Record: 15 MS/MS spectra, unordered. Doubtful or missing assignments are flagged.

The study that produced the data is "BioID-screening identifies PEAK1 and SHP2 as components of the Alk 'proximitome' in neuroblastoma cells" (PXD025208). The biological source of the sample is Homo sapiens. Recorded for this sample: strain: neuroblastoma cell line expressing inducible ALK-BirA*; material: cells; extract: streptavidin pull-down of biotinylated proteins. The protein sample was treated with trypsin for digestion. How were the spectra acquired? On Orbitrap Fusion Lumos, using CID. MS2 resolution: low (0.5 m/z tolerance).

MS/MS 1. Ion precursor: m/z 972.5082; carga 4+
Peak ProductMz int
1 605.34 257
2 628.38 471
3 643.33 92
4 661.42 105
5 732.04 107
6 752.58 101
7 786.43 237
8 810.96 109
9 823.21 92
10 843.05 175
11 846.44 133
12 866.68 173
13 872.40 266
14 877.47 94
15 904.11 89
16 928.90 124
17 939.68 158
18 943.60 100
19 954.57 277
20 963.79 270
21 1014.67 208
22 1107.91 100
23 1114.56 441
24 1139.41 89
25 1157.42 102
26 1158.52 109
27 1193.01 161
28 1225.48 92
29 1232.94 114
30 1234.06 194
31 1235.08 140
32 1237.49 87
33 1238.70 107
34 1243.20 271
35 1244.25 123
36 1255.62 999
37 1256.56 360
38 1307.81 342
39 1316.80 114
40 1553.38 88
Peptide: VYATILNAGTNTDGFK(tmtpro)EQGVTFPSGDIQEQLIR
Confidence: strong
Fragment ions: 786.43 -> y6 | 1158.52 -> y10 | 1255.62 -> y11 | 628.38 -> y11(2+) | 752.58 -> y13(2+) | 661.42 -> b6 | 846.44 -> b8 | 1114.56 -> b18(2+) | 1193.01 -> b20(2+) | 1243.20 -> b21(2+) | 1316.80 -> b22(2+) | 643.33 -> b6-H2O | 1307.81 -> b22-H2O(2+) | 1014.67 -> y8 or y25(3+) | 1256.56 -> y11+i

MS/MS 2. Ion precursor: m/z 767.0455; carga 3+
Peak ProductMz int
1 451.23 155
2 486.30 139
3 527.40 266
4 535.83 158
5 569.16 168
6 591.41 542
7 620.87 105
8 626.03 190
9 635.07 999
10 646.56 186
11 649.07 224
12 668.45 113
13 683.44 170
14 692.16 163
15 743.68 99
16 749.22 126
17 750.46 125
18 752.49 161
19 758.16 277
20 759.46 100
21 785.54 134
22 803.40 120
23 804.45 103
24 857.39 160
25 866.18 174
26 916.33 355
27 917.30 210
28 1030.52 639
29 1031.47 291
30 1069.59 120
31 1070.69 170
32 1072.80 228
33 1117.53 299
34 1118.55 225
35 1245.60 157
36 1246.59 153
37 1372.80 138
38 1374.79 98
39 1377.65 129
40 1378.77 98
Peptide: (tmtpro)-C(mmts)DSFLHQSPSSSSVPTLR via the M+1 peak
Confidence: very strong
Fragment ions: 486.30 -> y4 | 759.46 -> y7 | 1030.52 -> y10 | 1117.53 -> y11 | 1245.60 -> y12 | 692.16 -> y13(2+) | 569.16 -> b2 | 803.40 -> b4 | 916.33 -> b5 | 527.40 -> b6(2+) | 591.41 -> b7(2+) | 635.07 -> b8(2+) | 683.44 -> b9(2+) | 857.39 -> b13(2+) | 917.30 -> b5+i | 1031.47 -> y10+i | 1118.55 -> y11+i | 1246.59 -> y12+i

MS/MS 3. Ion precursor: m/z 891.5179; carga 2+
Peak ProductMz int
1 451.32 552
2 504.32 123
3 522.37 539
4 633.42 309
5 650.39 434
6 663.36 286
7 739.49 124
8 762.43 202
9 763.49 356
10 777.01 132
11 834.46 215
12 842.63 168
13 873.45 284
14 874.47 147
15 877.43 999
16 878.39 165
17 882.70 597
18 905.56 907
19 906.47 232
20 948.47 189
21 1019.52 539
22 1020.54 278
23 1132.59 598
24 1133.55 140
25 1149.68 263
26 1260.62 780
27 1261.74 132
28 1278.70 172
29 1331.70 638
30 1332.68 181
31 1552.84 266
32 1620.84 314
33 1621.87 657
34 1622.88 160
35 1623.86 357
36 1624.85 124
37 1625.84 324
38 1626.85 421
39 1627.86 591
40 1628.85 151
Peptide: K(tmtpro)AEEDAALQAK(tmtpro)
Confidence: very strong
Fragment ions: 451.32 -> y1 | 522.37 -> y2 | 650.39 -> y3 | 763.49 -> y4 | 834.46 -> y5 | 905.56 -> y6 | 1020.54 -> y7 | 1149.68 -> y8 | 1278.70 -> y9 | 504.32 -> b2 | 633.42 -> b3 | 762.43 -> b4 | 877.43 -> b5 | 948.47 -> b6 | 1019.52 -> b7 | 1132.59 -> b8 | 1260.62 -> b9 | 1331.70 -> b10 | 882.70 -> precursor-H2O(2+) | 878.39 -> b5+i | 906.47 -> y6+i | 1133.55 -> b8+i | 1261.74 -> b9+i

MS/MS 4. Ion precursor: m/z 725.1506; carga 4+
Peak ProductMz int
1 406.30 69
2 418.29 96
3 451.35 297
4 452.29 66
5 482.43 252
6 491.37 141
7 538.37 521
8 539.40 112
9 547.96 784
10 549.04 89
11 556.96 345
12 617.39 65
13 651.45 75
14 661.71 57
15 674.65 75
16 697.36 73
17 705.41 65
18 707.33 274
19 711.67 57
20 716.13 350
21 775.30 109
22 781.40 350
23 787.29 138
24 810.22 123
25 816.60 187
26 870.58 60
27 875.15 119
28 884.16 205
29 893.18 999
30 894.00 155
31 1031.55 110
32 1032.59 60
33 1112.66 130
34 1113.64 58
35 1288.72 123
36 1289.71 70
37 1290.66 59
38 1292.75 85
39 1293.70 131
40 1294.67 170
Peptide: (tmtpro)-GPTGPPSTLPLSTQTSSGSSTLSK(tmtpro) via the M+1 peak
Confidence: weak
Fragment ions: 451.35 -> y1 | 538.37 -> y2 | 651.45 -> y3 | 893.18 -> y15(2+) | 617.39 -> b4 | 406.30 -> b6(2+) | 1112.66 -> b9 | 556.96 -> b9(2+) | 705.41 -> b12(2+) | 884.16 -> y15-H2O(2+) | 452.29 -> y1+i | 539.40 -> y2+i | 1113.64 -> b9+i

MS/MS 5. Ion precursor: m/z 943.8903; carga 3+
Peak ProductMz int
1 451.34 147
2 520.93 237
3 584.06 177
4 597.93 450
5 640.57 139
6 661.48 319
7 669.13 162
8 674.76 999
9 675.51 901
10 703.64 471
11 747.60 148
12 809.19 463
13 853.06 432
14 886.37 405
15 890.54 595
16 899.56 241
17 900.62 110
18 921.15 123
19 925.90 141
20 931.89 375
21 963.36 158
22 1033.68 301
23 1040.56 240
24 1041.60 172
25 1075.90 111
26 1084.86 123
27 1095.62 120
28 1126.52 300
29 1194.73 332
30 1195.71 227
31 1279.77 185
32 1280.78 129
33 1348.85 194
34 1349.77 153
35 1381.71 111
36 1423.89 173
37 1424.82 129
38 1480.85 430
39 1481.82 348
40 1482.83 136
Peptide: (tmtpro)-LSPSPLPVALGSGPGPGPGPQPLK(tmtpro) via the M+1 peak
Confidence: strong
Fragment ions: 451.34 -> y1 | 661.48 -> y3 | 1040.56 -> y7 | 520.93 -> y7(2+) | 1194.73 -> y9 | 597.93 -> y9(2+) | 1348.85 -> y11 | 703.64 -> y12(2+) | 899.56 -> b6 | 1095.62 -> b8 | 584.06 -> b9(2+) | 1279.77 -> b10 | 640.57 -> b10(2+) | 669.13 -> b11(2+) | 1423.89 -> b12 | 1480.85 -> b13 | 1084.86 -> b21(2+) | 809.19 -> b15-H2O(2+) | 1075.90 -> b21-H2O(2+) | 900.62 -> b6+i | 1041.60 -> y7+i | 1195.71 -> y9+i | 1280.78 -> b10+i | 1349.77 -> y11+i | 1424.82 -> b12+i | 1481.82 -> b13+i

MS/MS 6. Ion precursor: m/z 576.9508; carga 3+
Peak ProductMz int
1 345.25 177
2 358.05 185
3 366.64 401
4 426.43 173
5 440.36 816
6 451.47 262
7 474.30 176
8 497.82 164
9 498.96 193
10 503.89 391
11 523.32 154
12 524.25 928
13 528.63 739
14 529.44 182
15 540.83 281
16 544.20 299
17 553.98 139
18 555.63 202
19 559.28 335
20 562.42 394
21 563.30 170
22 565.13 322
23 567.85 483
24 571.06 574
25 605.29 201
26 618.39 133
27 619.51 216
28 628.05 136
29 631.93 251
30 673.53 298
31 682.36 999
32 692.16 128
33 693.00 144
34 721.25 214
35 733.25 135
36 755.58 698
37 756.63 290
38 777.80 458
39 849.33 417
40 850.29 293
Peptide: (tmtpro)-ANQNFDEMEGIR via the M+1 peak
Confidence: strong
Fragment ions: 345.25 -> y3 | 474.30 -> y4 | 605.29 -> y5 | 849.33 -> y7 | 498.96 -> y8(2+) | 555.63 -> y9(2+) | 618.39 -> b3 | 497.82 -> b6(2+) | 562.42 -> b7(2+) | 628.05 -> b8(2+) | 777.80 -> b11(2+) | 850.29 -> y7+i

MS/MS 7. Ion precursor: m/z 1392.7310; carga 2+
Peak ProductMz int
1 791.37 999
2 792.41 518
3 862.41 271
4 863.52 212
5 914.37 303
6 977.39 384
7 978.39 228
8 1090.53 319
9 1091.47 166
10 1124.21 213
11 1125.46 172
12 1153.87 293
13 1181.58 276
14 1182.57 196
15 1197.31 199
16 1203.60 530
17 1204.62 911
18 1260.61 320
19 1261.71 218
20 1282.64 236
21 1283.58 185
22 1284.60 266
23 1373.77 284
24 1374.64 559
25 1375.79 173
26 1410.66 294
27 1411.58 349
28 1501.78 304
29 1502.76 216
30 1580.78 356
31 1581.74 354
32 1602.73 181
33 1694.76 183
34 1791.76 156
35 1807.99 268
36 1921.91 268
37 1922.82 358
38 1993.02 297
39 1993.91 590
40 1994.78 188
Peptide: (tmtpro)-SSPGTQDLLGIQTGMMAPEN(deam)K(tmtpro)
Confidence: strong
Fragment ions: 792.41 -> y4 | 1125.46 -> y7 | 1182.57 -> y8 | 1283.58 -> y9 | 1411.58 -> y10 | 1581.74 -> y12 | 791.37 -> y12(2+) | 1694.76 -> y13 | 1807.99 -> y14 | 1922.82 -> y15 | 1153.87 -> y19(2+) | 1197.31 -> y20(2+) | 862.41 -> b6 | 977.39 -> b7 | 1090.53 -> b8 | 1203.60 -> b9 | 1260.61 -> b10 | 1373.77 -> b11 | 1501.78 -> b12 | 1602.73 -> b13 | 1921.91 -> b16 | 1993.02 -> b17 | 978.39 -> b7+i | 1091.47 -> b8+i | 1261.71 -> b10+i | 1502.76 -> b12+i

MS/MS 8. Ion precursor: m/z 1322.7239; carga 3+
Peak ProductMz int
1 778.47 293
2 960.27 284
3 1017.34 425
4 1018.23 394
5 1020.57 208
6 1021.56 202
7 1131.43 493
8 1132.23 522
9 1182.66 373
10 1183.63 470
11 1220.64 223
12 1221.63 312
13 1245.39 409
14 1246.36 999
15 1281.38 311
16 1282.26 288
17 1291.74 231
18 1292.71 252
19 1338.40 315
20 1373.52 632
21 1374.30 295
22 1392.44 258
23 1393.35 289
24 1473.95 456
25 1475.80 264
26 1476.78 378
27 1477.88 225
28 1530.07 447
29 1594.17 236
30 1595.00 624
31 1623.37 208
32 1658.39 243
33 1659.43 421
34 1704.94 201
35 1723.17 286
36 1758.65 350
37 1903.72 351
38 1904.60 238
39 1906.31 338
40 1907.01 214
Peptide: (tmtpro)-N(deam)K(tmtpro)SEDSTK(tmtpro)DDIDLDALAAEIEGAGAAK(tmtpro) via the M+1 peak
Confidence: moderate
Runners-up: (tmtpro)-NK(tmtpro)SEDSTK(tmtpro)DDIDLDALAAEIEGAGAAK(tmtpro) via the M+2 peak - very weak
Fragment ions under the best match: 778.47 -> y6 | 1020.57 -> y8 | 1220.64 -> y10 | 1291.74 -> y11 | 1475.80 -> y13 | 1182.66 -> y26(3+) | 1183.63 -> b5 | 960.27 -> b9(2+) | 1245.39 -> b14(2+) | 1281.38 -> b15(2+) | 1373.52 -> b17(2+) | 1530.07 -> b20(2+) | 1594.17 -> b21(2+) | 1658.39 -> b23(2+)

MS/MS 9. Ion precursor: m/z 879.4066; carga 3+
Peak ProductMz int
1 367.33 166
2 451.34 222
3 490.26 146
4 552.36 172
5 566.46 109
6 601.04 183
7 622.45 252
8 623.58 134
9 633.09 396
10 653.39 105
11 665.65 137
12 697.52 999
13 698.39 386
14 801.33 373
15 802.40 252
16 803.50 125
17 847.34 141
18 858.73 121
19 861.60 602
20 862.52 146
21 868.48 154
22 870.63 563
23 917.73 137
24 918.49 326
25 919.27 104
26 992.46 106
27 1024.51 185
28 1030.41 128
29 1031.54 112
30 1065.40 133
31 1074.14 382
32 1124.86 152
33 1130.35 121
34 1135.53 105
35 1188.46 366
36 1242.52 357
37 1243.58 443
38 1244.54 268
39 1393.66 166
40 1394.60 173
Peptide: (tmtpro)-QHYLSSEDEPDDN(deam)PDVLDSR
Confidence: weak
Runners-up: (tmtpro)-Q(deam)HYLSSEDEPDDNPDVLDSR - very weak
Fragment ions under the best match: 490.26 -> y4 | 801.33 -> y7 | 1243.58 -> y11 | 622.45 -> y11(2+) | 367.33 -> b3(2+) | 633.09 -> b8(2+) | 1393.66 -> b9 | 697.52 -> b9(2+) | 918.49 -> b13(2+) | 1024.51 -> b15(2+) | 1074.14 -> b16(2+) | 1130.35 -> b17(2+) | 1188.46 -> b18(2+) | 552.36 -> b2-H2O | 992.46 -> a6 | 1244.54 -> y11+i | 1394.60 -> b9+i

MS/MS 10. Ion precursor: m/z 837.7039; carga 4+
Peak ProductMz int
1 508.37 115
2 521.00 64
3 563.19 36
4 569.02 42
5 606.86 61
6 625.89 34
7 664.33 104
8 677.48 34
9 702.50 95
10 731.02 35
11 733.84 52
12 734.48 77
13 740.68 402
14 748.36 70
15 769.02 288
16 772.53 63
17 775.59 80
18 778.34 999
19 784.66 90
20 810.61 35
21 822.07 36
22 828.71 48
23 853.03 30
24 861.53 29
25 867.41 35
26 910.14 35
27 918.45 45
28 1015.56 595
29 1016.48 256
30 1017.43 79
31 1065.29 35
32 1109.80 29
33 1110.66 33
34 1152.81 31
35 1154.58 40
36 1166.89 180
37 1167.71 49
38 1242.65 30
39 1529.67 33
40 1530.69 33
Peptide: (tmtpro)-HLDRVDSILLTHIGDDNLPGINSMLQR via the M+1 peak
Confidence: very strong
Fragment ions: 748.36 -> y6 | 861.53 -> y7 | 918.45 -> y8 | 1015.56 -> y9 | 508.37 -> y9(2+) | 1242.65 -> y11 | 1529.67 -> y14 | 822.07 -> y15(2+) | 521.00 -> b6(2+) | 677.48 -> b9(2+) | 733.84 -> b10(2+) | 784.66 -> b11(2+) | 853.03 -> b12(2+) | 664.33 -> b15(3+) | 702.50 -> b16(3+) | 1166.89 -> b18(2+) | 778.34 -> b18(3+) | 775.59 -> b11-H2O(2+) | 740.68 -> b17(3+) or y20(3+) | 1016.48 -> y9+i | 1530.69 -> y14+i

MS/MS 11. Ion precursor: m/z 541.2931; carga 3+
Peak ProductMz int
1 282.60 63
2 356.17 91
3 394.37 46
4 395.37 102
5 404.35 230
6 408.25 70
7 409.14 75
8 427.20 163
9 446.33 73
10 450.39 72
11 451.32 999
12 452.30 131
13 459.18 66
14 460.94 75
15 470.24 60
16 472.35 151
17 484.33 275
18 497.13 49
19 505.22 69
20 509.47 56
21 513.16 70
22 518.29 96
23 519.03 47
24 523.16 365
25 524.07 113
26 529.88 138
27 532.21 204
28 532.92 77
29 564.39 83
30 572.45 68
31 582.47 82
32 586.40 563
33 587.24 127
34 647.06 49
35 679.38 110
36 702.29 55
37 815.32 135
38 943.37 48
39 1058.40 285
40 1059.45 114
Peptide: SEIEQDIQDLK(tmtpro)
Confidence: very strong
Fragment ions: 451.32 -> y1 | 564.39 -> y2 | 282.60 -> y2(2+) | 679.38 -> y3 | 404.35 -> y4(2+) | 460.94 -> y5(2+) | 518.29 -> y6(2+) | 582.47 -> y7(2+) | 647.06 -> y8(2+) | 459.18 -> b4 | 702.29 -> b6 | 815.32 -> b7 | 408.25 -> b7(2+) | 943.37 -> b8 | 472.35 -> b8(2+) | 1058.40 -> b9 | 529.88 -> b9(2+) | 586.40 -> b10(2+) | 452.30 -> y1+i | 1059.45 -> b9+i

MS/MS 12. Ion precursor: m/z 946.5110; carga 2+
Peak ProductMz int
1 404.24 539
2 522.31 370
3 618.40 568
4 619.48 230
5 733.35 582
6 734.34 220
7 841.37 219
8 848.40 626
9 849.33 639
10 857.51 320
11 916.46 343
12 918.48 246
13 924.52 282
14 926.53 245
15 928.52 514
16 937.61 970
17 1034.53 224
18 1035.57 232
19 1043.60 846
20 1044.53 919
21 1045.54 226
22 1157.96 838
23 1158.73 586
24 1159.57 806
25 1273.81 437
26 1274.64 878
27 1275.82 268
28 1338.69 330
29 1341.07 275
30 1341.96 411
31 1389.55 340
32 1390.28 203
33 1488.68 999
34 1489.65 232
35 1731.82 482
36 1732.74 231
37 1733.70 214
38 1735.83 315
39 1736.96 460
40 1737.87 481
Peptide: (tmtpro)-VVDDDGETIAVLGAGR via the M+1 peak
Confidence: moderate
Fragment ions: 857.51 -> y9 | 1043.60 -> y11 | 522.31 -> y11(2+) | 1273.81 -> y13 | 404.24 -> b1 | 618.40 -> b3 | 733.35 -> b4 | 848.40 -> b5 | 1034.53 -> b7 | 619.48 -> b3+i | 734.34 -> b4+i

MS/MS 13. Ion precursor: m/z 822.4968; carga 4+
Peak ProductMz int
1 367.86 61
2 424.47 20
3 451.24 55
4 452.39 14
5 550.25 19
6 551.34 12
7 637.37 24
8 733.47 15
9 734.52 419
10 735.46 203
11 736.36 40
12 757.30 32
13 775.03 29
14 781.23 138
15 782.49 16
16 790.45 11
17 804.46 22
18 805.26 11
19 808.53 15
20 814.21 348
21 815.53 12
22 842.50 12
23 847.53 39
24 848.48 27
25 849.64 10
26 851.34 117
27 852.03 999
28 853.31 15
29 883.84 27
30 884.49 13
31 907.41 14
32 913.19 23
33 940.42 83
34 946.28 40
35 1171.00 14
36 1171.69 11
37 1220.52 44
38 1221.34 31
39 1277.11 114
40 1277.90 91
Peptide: (tmtpro)-K(tmtpro)PK(tmtpro)PSESVSGANSSAVLPSVK(tmtpro) via the M+1 peak
Confidence: strong
Fragment ions: 451.24 -> y1 | 637.37 -> y3 | 734.52 -> y4 | 367.86 -> y4(2+) | 847.53 -> y5 | 757.30 -> b14(3+) | 1220.52 -> b16(2+) | 814.21 -> b16(3+) | 1277.11 -> b17(2+) | 781.23 -> b15(3+) or b6-H2O(2+) | 452.39 -> y1+i | 735.46 -> y4+i | 848.48 -> y5+i

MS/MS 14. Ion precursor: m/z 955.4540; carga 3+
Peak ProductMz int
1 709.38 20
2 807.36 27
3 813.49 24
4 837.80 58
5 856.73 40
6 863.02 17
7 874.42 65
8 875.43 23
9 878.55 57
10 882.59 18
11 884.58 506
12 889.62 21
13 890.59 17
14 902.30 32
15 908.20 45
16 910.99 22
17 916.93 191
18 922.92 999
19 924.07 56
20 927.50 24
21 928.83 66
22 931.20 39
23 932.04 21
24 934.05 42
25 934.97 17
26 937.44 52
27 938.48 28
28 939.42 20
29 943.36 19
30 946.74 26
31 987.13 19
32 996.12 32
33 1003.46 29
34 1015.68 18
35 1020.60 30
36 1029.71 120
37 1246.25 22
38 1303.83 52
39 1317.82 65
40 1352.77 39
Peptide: (tmtpro)-MHEGDEGPGHHHK(tmtpro)PGLGEGT(ph)P
Confidence: weak
Fragment ions: 807.36 -> y8 | 996.12 -> y16(2+) | 874.42 -> b5 | 1003.46 -> b6 | 813.49 -> b12(2+) | 1029.71 -> b13(2+) | 709.38 -> y8-H3PO4 | 884.58 -> b20-H3PO4(3+) | 922.92 -> precursor-H3PO4(3+) | 875.43 -> b5+i

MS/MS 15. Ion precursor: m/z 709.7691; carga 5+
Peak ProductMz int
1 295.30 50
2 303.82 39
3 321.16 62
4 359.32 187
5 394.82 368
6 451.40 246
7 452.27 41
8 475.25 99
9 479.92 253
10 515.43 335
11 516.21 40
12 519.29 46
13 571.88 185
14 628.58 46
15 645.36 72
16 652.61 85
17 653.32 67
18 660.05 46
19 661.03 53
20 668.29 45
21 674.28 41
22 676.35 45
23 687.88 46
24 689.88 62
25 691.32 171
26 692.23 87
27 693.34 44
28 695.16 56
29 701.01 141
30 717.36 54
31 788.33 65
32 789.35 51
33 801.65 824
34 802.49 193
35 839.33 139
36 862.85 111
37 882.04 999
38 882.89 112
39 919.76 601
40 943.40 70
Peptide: (tmtpro)-GINQALGALPDK(tmtpro)GDLMHDPAMDEELER via the M+1 peak
Confidence: moderate
Fragment ions: 801.65 -> y18(3+) | 839.33 -> y19(3+) | 862.85 -> y20(3+) | 882.04 -> y21(3+) | 919.76 -> y22(3+) | 475.25 -> b2 | 717.36 -> b4 | 359.32 -> b4(2+) | 788.33 -> b5 | 394.82 -> b5(2+) | 451.40 -> b6(2+) | 479.92 -> b7(2+) | 515.43 -> b8(2+) | 571.88 -> b9(2+)